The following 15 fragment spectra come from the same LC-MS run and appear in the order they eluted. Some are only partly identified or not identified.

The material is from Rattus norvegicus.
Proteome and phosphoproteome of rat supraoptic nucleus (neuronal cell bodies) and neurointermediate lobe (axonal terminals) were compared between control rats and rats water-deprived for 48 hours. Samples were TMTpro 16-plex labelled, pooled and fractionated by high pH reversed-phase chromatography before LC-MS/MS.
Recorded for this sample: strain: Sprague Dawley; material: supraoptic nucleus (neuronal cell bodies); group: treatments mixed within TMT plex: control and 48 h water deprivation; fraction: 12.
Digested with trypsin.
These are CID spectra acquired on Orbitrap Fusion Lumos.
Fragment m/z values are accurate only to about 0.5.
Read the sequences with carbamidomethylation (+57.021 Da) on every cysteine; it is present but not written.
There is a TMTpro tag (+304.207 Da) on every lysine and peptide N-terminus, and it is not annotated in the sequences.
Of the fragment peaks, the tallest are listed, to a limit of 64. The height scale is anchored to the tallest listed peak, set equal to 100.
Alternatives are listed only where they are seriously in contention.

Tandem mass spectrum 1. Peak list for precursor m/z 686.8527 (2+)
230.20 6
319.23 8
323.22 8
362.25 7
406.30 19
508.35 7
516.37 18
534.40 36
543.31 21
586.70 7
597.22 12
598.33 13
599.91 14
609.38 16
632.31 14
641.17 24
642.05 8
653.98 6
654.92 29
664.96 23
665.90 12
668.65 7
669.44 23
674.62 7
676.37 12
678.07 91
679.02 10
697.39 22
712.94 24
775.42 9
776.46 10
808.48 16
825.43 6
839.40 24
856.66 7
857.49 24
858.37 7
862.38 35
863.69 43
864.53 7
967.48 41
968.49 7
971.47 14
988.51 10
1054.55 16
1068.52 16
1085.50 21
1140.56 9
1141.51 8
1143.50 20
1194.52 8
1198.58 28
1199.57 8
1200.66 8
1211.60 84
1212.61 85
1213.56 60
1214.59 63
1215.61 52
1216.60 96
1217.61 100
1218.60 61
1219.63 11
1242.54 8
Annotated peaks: 406.30 is b1, 516.37 is b2-H2O or y4, 534.40 is b2, 669.44 is a3, 676.37 is y5, 678.07 is precursor-H2O^2, 697.39 is b3, 839.40 is y6, 857.49 is b4, 858.37 is b4 isotope, 967.48 is y7, 968.49 is y7 isotope, 971.47 is b5, 1068.52 is b6-NH3, 1085.50 is b6, 1198.58 is b7, 1199.57 is b7 isotope
First choice: TQYCNNIR
Estimated probability: 99%
Modifications: only the fixed ones | Share of listed intensity explained: 27% | Species: Rattus norvegicus | Neutral mass: 1371.691 Da

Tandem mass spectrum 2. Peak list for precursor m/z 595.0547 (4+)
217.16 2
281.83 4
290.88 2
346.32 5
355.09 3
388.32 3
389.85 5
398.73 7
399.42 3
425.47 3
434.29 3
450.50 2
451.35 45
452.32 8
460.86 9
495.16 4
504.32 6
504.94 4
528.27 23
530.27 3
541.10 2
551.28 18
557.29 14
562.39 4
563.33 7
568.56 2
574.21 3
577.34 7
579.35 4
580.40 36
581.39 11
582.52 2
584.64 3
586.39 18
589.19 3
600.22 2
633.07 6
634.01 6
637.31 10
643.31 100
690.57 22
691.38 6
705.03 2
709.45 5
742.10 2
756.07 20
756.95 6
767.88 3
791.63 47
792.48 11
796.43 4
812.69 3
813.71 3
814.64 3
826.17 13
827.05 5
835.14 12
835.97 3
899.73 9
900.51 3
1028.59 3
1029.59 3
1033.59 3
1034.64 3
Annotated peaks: 451.35 is y1, 452.32 is y1 isotope, 460.86 is b9^3, 528.27 is b11^3, 557.29 is y7^2 or b12^3, 562.39 is y2-H2O, 580.40 is y2, 581.39 is y2 isotope, 633.07 is b8^2, 643.31 is b14^3, 690.57 is b9^2, 709.45 is y3, 756.07 is b10^2, 791.63 is b11^2, 796.43 is y4, 835.14 is b12^2, 899.73 is b13^2
First choice: EHHLSEVQN(deam)MASEEK
Estimated probability: 90%
Not ruled out: EHHLSEVQ(deam)NMASEEK, 5%
Modifications: deamidation on N9 | Share of listed intensity explained: 63% | Species: Rattus norvegicus | Neutral mass: 2376.190 Da

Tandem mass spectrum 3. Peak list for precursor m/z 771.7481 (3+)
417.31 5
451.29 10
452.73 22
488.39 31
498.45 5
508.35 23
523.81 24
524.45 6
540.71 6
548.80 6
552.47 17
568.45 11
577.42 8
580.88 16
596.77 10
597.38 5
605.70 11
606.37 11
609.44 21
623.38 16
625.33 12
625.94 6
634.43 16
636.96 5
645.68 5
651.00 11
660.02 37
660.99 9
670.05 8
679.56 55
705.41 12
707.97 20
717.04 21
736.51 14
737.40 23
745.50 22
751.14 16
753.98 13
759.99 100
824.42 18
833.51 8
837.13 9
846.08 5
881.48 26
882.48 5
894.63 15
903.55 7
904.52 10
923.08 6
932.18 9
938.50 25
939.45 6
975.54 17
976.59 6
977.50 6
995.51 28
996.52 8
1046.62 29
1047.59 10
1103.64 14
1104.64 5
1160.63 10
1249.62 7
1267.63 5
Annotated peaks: 451.29 is y1, 488.39 is b7^2, 498.45 is y8^2, 508.35 is y2, 548.80 is y9^2, 568.45 is y10-H2O^2, 577.42 is y10^2, 580.88 is b10^2, 605.70 is y11^2, 606.37 is b3 or y3-NH3, 609.44 is b11^2, 623.38 is y3, 625.33 is y12-H2O^2, 634.43 is y12^2, 651.00 is b12-H2O^2, 660.02 is b12^2, 670.05 is y13^2, 679.56 is b13-H2O^2, 705.41 is b4 or y14^2, 707.97 is b14-H2O^2, 717.04 is b14^2, 736.51 is b15-H2O^2, 737.40 is y4, 745.50 is b15^2, 824.42 is y5, 833.51 is b5, 837.13 is b17-H2O^2, 881.48 is y6, 882.48 is y6 isotope, 894.63 is b18-H2O^2, 903.55 is b18^2, 904.52 is b6, 923.08 is b19-H2O^2, 932.18 is b19^2, 938.50 is y7, 939.45 is y7 isotope, 975.54 is b7, 976.59 is b7 isotope, 995.51 is y8, 996.52 is y8 isotope, 1046.62 is b8, 1047.59 is b8 isotope, 1103.64 is b9, 1104.64 is b9 isotope, 1160.63 is b10, 1249.62 is y12-H2O, 1267.63 is y12
First choice: TSIVQAAAGGGTGGGSNN(deam)GK
Estimated probability: 98%
Modifications: deamidation on N18 | Share of listed intensity explained: 73% | Species: Rattus norvegicus | Neutral mass: 2312.222 Da

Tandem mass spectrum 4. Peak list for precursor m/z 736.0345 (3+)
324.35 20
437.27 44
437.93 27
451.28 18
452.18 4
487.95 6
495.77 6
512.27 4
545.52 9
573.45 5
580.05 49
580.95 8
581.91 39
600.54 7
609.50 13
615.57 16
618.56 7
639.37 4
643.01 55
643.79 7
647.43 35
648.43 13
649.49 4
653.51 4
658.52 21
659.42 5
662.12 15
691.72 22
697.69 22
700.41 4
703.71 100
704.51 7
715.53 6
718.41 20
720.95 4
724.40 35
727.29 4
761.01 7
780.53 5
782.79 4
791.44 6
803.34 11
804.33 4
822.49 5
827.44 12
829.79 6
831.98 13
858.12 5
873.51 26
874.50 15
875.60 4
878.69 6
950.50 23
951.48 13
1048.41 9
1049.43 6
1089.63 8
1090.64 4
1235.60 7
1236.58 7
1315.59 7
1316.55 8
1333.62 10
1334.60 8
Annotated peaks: 324.35 is y3^2, 437.27 is y5^2, 451.28 is y1, 452.18 is y1 isotope, 487.95 is y6^2, 573.45 is b7^2, 580.05 is y8^2, 618.56 is b9-H3PO4^2, 647.43 is y3, 648.43 is y3 isotope, 653.51 is y9^2, 658.52 is b9-H2O^2, 703.71 is precursor-H3PO4^3, 803.34 is b5-H3PO4, 804.33 is b5-H3PO4 isotope, 873.51 is y5, 874.50 is y5 isotope, 950.50 is b6-H3PO4, 951.48 is b6-H3PO4 isotope, 1048.41 is b6, 1049.43 is b6 isotope, 1235.60 is b9-H3PO4, 1236.58 is b9-H3PO4 isotope, 1315.59 is b9-H2O, 1316.55 is b9-NH3, 1333.62 is b9, 1334.60 is b9 isotope
First choice: NEDAS(ph)FPSTPEPVK
Estimated probability: 85%
Not ruled out: something else, 15%
Modifications: phosphorylation on S5 | Share of listed intensity explained: 53% | Species: Rattus norvegicus | Neutral mass: 2205.082 Da

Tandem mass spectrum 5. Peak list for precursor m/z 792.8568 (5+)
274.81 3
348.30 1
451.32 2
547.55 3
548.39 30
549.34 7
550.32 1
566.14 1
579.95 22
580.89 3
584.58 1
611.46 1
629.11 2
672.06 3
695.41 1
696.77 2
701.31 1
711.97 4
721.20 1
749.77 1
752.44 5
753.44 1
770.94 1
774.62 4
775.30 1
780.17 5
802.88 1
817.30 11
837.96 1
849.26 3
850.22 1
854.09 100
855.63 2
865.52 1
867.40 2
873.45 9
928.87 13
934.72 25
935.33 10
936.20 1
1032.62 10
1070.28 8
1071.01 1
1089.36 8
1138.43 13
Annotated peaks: 274.81 is y2^2, 548.39 is y2, 549.34 is y2 isotope, 579.95 is y8^2, 672.06 is y10^2, 873.45 is b18^3, 928.87 is b20-H2O^3 or b20-NH3^3, 934.72 is b20^3, 1032.62 is b23^3, 1070.28 is b24^3, 1089.36 is b25^3, 1138.43 is b26^3 or a7
First choice: RGDHPWIPKPVQIPATSQPSPPVLGM(ox)PK picked at isotope +1
Estimated probability: 85%
Not ruled out: something else, 15%
Modifications: oxidation on M26 | Share of listed intensity explained: 46% | Species: Rattus norvegicus | Neutral mass: 3959.248 Da (M+1 peak)

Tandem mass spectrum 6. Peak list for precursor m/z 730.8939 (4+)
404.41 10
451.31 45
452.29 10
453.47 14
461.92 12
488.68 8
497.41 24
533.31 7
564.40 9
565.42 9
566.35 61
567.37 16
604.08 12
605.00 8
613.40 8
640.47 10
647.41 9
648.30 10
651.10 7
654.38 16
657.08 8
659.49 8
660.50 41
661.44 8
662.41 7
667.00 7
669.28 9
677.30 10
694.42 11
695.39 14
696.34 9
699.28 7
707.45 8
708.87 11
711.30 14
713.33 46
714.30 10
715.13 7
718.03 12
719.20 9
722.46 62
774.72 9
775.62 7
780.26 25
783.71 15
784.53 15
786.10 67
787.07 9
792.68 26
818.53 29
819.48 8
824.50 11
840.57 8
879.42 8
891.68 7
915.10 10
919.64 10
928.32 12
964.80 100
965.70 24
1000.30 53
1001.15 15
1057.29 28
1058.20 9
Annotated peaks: 451.31 is y1, 452.29 is y1 isotope, 461.92 is y5^2, 497.41 is y6^2, 566.35 is y2, 567.37 is y2 isotope, 647.41 is b3, 651.10 is y9^2, 694.42 is y3, 792.68 is y12^2, 879.42 is b14^2, 915.10 is b15^2, 928.32 is y15^2, 964.80 is b16^2, 1000.30 is b17^2, 1057.29 is b18^2
First choice: QTIGN(deam)SCGTIGLIHAVANNQDK
Estimated probability: 55%
Not ruled out: Q(deam)TIGNSCGTIGLIHAVANNQDK, 10%; something else, 35%
Neutral mass: 2919.546 Da

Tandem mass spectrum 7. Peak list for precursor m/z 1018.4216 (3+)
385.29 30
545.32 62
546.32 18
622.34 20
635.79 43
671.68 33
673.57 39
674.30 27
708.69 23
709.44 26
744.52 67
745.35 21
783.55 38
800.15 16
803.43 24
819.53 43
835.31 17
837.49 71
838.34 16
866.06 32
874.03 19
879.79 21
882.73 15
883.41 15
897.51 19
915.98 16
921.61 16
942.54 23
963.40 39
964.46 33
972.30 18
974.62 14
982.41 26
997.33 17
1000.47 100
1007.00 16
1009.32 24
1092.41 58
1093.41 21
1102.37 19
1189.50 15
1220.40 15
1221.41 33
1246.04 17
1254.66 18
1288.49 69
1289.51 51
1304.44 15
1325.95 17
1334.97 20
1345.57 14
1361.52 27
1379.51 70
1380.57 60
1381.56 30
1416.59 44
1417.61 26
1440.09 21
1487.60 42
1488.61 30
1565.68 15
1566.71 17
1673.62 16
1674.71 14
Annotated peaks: 385.29 is y3, 545.32 is y4, 546.32 is y4 isotope, 622.34 is b3, 674.30 is y5, 744.52 is b11^2, 783.55 is y12^2, 803.43 is y6, 837.49 is b12^2, 866.06 is b13^2, 874.03 is y15-H2O^2, 882.73 is y15^2, 963.40 is y7, 1092.41 is y8, 1093.41 is y8 isotope, 1102.37 is b6, 1189.50 is b7, 1221.41 is y9, 1254.66 is b19^2, 1288.49 is b8, 1289.51 is b8 isotope, 1304.44 is y10-H2O, 1334.97 is b20^2, 1345.57 is b9, 1361.52 is y11-H2O, 1379.51 is y11, 1380.57 is y11 isotope, 1416.59 is b10, 1417.61 is b10 isotope, 1487.60 is b11, 1488.61 is b11 isotope, 1565.68 is y12, 1566.71 is y12 isotope, 1673.62 is b12, 1674.71 is b12 isotope
First choice: MDACCCSVGAAWGTEECEECPLR picked at isotope +1
Estimated probability: 99%
Modifications: only the fixed ones | Share of listed intensity explained: 61% | Species: Rattus norvegicus | Neutral mass: 3052.243 Da (M+1 peak)

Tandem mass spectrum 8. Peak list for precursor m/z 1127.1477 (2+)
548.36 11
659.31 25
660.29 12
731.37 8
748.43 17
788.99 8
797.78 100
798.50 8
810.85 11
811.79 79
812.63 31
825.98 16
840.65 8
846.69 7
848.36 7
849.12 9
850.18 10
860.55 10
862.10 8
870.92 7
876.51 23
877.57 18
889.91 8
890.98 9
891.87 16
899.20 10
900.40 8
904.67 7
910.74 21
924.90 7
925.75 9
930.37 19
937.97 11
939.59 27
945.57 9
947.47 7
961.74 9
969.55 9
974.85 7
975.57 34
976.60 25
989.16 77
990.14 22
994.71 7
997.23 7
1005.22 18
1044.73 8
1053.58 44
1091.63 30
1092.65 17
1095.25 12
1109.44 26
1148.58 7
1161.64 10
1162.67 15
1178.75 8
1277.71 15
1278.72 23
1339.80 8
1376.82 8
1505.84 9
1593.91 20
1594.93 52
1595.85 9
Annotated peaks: 548.36 is b3, 659.31 is y6, 660.29 is y6 isotope, 748.43 is b5, 846.69 is b10^2, 860.55 is b6-NH3, 939.59 is b12^2, 976.60 is b7, 989.16 is b13^2, 1053.58 is b14^2, 1091.63 is y7, 1092.65 is y7 isotope, 1162.67 is b8, 1277.71 is y8, 1376.82 is y9, 1505.84 is y10, 1594.93 is b9, 1595.85 is b9 isotope
First choice: SGVTVQ(deam)VWKPSVVEE
Estimated probability: 90%
Modifications: deamidation on Q6 | Share of listed intensity explained: 36% | Species: Rattus norvegicus | Neutral mass: 2252.281 Da

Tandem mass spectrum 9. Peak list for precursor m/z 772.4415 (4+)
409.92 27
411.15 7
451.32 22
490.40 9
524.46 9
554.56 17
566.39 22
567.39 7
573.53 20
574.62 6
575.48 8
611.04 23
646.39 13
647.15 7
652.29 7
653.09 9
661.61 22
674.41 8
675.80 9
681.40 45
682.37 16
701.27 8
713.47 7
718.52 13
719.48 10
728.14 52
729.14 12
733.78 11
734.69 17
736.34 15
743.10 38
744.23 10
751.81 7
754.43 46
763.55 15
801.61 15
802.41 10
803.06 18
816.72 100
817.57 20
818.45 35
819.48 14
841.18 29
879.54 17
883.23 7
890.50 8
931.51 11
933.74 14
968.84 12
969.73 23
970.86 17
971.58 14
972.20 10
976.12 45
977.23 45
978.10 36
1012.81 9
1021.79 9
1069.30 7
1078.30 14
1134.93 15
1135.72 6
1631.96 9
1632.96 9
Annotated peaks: 409.92 is y4^2, 451.32 is y1, 490.40 is b3^2, 554.56 is b4^2, 566.39 is y2, 567.39 is y2 isotope, 573.53 is y7^2, 611.04 is b5^2, 661.61 is b6^2, 681.40 is y3, 682.37 is y3 isotope, 728.14 is y10^2, 743.10 is b7^2, 801.61 is y11^2, 816.72 is b8^2, 818.45 is y4, 819.48 is y4 isotope, 841.18 is b16^3, 879.54 is b17^3, 883.23 is y12^2, 890.50 is y17^3, 931.51 is y5, 933.74 is y13^2, 1012.81 is b12-H2O^2, 1021.79 is b12^2, 1069.30 is b13-H2O^2, 1078.30 is b13^2, 1134.93 is b14^2, 1631.96 is b8, 1632.96 is b8 isotope
First choice: LKEQLTYFPPDTLLHDDK picked at isotope +1
Estimated probability: 99%
Modifications: only the fixed ones | Share of listed intensity explained: 56% | Neutral mass: 3085.737 Da (M+1 peak)

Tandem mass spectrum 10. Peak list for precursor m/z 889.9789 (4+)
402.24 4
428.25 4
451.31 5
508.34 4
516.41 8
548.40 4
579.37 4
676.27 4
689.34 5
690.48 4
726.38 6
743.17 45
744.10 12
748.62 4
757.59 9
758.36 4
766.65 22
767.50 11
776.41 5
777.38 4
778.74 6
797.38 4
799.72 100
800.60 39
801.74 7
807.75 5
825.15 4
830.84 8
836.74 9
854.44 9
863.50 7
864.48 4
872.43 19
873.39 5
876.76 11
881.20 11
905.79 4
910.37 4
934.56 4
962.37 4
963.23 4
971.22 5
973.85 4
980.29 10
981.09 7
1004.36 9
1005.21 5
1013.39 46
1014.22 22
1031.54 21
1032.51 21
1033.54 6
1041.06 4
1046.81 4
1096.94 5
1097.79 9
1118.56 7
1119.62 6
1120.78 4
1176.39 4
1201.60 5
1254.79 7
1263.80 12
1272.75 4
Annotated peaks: 402.24 is y3, 516.41 is y10^2, 689.34 is y6, 743.17 is b8^2, 757.59 is y16-H2O^2, 766.65 is y16^2, 776.41 is y7, 799.72 is b9^2, 863.50 is y8, 864.48 is y8 isotope, 934.56 is y9, 980.29 is y21^2, 1013.39 is b14^2, 1031.54 is y10, 1118.56 is y11, 1119.62 is y11 isotope, 1176.39 is b18^2
First choice: SFGDKDLILPN(deam)GGTPAGTSSPASSSSLLNR picked at isotope +1
Estimated probability: 90%
Modifications: deamidation on N11 | Share of listed intensity explained: 46% | Species: Rattus norvegicus | Neutral mass: 3555.886 Da (M+1 peak)

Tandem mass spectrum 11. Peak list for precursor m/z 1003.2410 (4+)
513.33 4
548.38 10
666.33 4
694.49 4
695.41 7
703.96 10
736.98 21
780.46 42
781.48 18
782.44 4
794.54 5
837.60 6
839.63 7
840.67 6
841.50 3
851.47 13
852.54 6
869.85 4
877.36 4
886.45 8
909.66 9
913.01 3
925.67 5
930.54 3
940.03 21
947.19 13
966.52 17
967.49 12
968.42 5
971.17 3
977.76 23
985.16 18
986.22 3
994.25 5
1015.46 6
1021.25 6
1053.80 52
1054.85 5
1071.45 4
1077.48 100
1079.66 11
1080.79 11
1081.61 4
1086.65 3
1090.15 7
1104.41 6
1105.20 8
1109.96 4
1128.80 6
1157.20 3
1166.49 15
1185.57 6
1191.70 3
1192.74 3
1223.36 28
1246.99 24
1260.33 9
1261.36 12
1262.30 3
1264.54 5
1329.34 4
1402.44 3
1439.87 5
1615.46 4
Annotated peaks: 513.33 is y5, 666.33 is y7-NH3, 780.46 is y8, 781.48 is y8 isotope, 839.63 is b9^2, 851.47 is y9, 852.54 is y9 isotope, 925.67 is b11^2, 940.03 is b19^3, 966.52 is y10, 967.49 is y10 isotope, 977.76 is b20^3, 1053.80 is b22^3, 1077.48 is b23^3, 1079.66 is y11, 1090.15 is b14^2, 1166.49 is y22^2 or b26^3, 1329.34 is b18^2, 1615.46 is b23^2
First choice: EHDKEEEGDGDTLDSDEFCILDAPGLGIAPR picked at isotope +1
Estimated probability: 99%
Modifications: only the fixed ones | Share of listed intensity explained: 53% | Species: Rattus norvegicus | Neutral mass: 4008.935 Da (M+1 peak)

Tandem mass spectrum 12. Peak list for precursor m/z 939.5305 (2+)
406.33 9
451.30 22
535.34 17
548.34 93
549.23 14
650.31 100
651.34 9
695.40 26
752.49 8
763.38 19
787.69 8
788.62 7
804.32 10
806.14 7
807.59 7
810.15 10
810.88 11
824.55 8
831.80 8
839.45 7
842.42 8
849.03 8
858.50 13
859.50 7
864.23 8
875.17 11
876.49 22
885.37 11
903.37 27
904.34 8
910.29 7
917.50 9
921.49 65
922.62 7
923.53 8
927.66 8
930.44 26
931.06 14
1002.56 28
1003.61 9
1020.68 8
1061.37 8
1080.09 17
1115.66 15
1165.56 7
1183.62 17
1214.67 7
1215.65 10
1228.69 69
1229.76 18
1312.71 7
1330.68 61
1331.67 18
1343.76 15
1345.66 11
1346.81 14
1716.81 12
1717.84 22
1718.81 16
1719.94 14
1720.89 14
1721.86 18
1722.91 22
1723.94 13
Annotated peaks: 406.33 is b1, 451.30 is y1, 535.34 is b2, 548.34 is y2, 549.23 is y2 isotope, 650.31 is b3, 651.34 is b3 isotope, 695.40 is y3, 763.38 is b4, 858.50 is y4, 876.49 is b5, 930.44 is precursor-H2O^2, 1002.56 is y6, 1003.61 is y6 isotope, 1020.68 is b7, 1115.66 is y7, 1165.56 is b8-H2O, 1183.62 is b8, 1228.69 is y8, 1229.76 is y8 isotope, 1312.71 is b9-H2O, 1330.68 is b9, 1331.67 is b9 isotope, 1343.76 is y9
First choice: TEN(deam)LLGSYFPK
Estimated probability: 99%
Modifications: deamidation on N3 | Share of listed intensity explained: 57% | Species: Rattus norvegicus | Neutral mass: 1877.046 Da

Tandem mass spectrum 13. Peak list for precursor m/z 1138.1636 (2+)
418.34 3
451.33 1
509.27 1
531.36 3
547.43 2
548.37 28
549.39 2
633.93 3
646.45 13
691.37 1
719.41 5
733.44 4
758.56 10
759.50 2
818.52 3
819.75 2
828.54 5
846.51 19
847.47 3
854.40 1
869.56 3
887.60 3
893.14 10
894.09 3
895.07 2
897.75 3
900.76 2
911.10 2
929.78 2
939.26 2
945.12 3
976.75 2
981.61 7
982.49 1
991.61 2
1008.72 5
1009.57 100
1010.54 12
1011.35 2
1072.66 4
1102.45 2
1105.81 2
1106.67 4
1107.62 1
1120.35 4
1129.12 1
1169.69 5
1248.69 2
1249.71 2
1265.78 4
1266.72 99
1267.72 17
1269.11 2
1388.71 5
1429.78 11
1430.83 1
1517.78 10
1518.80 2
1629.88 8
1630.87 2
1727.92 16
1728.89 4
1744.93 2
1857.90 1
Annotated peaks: 418.34 is b1, 451.33 is y1, 548.37 is y2, 549.39 is y2 isotope, 633.93 is y9^2, 646.45 is b3, 733.44 is b4, 758.56 is y4, 759.50 is y4 isotope, 818.52 is a5, 828.54 is b5-H2O, 846.51 is b5, 847.47 is b5 isotope, 869.56 is y5-H2O, 887.60 is y5, 981.61 is a6, 991.61 is b6-H2O, 1009.57 is b6, 1010.54 is b6 isotope, 1072.66 is y7, 1106.67 is b7, 1107.62 is b7 isotope, 1169.69 is y8, 1248.69 is y9-H2O, 1266.72 is y9, 1267.72 is y9 isotope, 1388.71 is b10, 1429.78 is y10, 1430.83 is y10 isotope, 1517.78 is b11, 1518.80 is b11 isotope, 1629.88 is y12, 1630.87 is y12 isotope, 1727.92 is b13, 1728.89 is b13 isotope
First choice: LIN(deam)SLYPPGQEPIPK
Estimated probability: 99%
Modifications: deamidation on N3 | Share of listed intensity explained: 85% | Species: Rattus norvegicus | Neutral mass: 2274.313 Da

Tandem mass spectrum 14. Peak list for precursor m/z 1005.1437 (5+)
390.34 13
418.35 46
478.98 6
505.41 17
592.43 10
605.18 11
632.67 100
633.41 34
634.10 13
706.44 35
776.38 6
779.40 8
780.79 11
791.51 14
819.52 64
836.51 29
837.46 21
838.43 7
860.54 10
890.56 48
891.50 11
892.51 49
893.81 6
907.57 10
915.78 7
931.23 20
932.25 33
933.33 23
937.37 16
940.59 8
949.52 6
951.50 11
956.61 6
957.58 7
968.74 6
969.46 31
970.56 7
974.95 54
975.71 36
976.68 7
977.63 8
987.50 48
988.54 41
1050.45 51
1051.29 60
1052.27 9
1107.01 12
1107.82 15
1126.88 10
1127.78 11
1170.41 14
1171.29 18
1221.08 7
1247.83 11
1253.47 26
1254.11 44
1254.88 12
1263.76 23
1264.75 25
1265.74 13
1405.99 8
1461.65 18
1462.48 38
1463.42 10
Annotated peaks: 478.98 is y5^2, 605.18 is b5^2, 632.67 is y8^2, 776.38 is b4, 932.25 is b11^2, 956.61 is y5, 1126.88 is b15^2, 1170.41 is b16^2, 1171.29 is y19^2, 1254.11 is b18^2, 1263.76 is y8, 1461.65 is b22^2
First choice: SQQQKPEEEAVSSSQSPAATEIPGPLGSDLVPPLPFFNK picked at isotope +2
Estimated probability: 70%
Not ruled out: SQQQKPEEEAVSSSQSPAATEIPGPLGSDLVPPLPFFN(deam)K picked at isotope +1, 15%
Species: Rattus norvegicus | Neutral mass: 5020.682 Da (M+2 peak)

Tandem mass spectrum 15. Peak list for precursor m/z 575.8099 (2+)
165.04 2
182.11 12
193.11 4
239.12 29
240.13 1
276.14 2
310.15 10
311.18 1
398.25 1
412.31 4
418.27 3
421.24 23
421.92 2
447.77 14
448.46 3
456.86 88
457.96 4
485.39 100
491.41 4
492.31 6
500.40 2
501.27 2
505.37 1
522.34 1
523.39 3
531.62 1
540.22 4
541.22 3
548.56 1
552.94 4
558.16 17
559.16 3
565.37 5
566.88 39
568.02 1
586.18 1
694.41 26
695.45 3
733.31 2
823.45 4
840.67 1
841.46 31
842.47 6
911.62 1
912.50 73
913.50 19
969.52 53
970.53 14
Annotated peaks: 182.11 is y1, 239.12 is y2, 310.15 is y3, 418.27 is b1, 565.37 is b2, 566.88 is precursor-H2O^2, 694.41 is b3, 695.45 is b3 isotope, 733.31 is y6, 823.45 is b4-H2O, 841.46 is b4, 842.47 is b4 isotope, 912.50 is b5, 913.50 is b5 isotope, 969.52 is b6, 970.53 is b6 isotope
First choice: LFEFAGY
Estimated probability: 99%
Modifications: only the fixed ones | Share of listed intensity explained: 52% | Species: Rattus norvegicus | Neutral mass: 1149.605 Da